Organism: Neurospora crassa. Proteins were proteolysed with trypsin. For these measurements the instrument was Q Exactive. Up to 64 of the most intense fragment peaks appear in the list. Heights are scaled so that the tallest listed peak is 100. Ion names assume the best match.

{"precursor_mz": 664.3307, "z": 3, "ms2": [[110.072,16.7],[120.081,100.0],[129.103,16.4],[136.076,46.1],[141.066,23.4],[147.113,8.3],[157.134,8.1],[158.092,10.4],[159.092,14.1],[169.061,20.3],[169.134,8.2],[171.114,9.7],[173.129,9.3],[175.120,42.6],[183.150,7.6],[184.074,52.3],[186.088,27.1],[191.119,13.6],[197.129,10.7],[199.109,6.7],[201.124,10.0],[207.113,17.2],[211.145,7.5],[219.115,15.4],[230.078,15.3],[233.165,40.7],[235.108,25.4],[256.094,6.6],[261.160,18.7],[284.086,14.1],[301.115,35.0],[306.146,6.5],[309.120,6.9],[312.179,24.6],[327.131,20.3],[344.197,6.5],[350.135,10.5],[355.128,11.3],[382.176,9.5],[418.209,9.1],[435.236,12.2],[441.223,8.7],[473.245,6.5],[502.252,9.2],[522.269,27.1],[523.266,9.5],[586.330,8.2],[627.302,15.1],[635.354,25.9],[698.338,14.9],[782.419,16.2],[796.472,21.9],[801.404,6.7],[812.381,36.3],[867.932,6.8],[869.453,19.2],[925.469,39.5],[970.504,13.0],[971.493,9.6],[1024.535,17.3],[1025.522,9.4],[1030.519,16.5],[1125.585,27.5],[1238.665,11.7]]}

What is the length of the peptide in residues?
17 residues.

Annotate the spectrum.
y1	175.12
y2	312.18
y3	441.22
y4	627.30
y5	698.34
y6	812.38
y7	925.47
y8	1024.54
y9	1125.59
y10	1238.67
b2	186.09
b3	301.12
b2-NH3	169.06
b3-NH3	284.09
b4-NH3	355.13
a2	158.09
internal-TV-CO	173.13
internal-AF-CO	191.12
internal-TV	201.12
internal-AY-CO	207.11
internal-AF	219.12
internal-ND	230.08
internal-FL-CO	233.17
internal-AY	235.11
internal-FL	261.16
internal-AYA	306.15
internal-DAY	350.14
internal-YAF	382.18
immonium H	110.07
immonium F	120.08
immonium Y	136.08
immonium W	159.09

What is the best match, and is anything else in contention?
1. ANDAYAFLTVLNAWEHR, probability 0.99

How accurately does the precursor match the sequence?
Theoretical m/z = 664.3305, thus error = +0.3 ppm.

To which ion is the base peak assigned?
m/z 120.081 is identified as immonium F, representing the immonium ion of phenylalanine.

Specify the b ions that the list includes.
b2 and b3.

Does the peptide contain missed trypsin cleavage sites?
None were missed.